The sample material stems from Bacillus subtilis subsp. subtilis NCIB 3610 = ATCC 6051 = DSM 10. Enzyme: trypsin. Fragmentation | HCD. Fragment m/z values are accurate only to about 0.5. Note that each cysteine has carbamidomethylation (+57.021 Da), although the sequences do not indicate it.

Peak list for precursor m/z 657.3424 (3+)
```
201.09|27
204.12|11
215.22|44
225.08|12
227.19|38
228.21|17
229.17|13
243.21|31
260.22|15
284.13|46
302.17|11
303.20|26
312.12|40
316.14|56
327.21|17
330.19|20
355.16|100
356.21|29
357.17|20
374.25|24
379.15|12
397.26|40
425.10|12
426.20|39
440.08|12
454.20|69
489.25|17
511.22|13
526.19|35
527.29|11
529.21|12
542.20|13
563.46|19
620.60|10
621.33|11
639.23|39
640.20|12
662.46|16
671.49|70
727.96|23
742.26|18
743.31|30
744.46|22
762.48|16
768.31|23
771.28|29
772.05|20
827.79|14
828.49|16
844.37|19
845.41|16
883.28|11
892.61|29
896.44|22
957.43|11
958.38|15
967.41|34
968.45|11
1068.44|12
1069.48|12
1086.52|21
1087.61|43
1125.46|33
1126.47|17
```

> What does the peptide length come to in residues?
Length: 18 residues.

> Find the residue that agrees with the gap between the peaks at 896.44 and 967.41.
A difference of 70.97 is observed; it matches alanine (A), residue mass 71.04.

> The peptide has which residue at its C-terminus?
That is lysine (K).

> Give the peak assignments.
260.22,y2
397.26,y3
526.19,y4
639.23,y5
768.31,y6
896.44,y7
967.41,y8
1068.44,y9
1125.46,y10
563.46,y10²⁺
620.60,y11²⁺
671.49,y12²⁺
727.96,y13²⁺
771.28,y14²⁺
827.79,y15²⁺
892.61,y16²⁺
316.14,b3
215.22,b4²⁺
379.15,y3-H2O
762.48,y14-H2O²⁺
527.29,y4 M+1
640.20,y5 M+1
968.45,y8 M+1
1126.47,y10 M+1

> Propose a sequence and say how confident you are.
1) SVELSITDGTAQELEHLK: 99%

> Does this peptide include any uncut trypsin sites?
None present.

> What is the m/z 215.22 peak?
The identity of the m/z 215.22 peak is b4²⁺: the first 4 residues (SVEL), charge 2+.